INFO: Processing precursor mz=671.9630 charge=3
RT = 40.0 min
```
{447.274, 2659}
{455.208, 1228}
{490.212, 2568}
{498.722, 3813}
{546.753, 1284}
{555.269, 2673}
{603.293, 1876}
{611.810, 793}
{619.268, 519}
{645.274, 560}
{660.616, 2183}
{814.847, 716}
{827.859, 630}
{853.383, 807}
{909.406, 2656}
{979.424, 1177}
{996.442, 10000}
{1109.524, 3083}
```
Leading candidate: none found
Neutral mass: 2012.867 Da

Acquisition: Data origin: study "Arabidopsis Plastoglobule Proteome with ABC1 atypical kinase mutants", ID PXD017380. Species of origin: Arabidopsis thaliana. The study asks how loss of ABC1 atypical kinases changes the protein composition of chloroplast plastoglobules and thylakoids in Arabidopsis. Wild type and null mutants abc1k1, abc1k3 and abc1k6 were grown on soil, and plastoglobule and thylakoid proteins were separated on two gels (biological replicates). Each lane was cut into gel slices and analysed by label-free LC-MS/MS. Sample details: strain: Col-0; time: 2.5 weeks growth; medium: soil, 16 hour photoperiod. Proteolysis was carried out with trypsin. The experiment used Q Exactive as its mass spectrometer.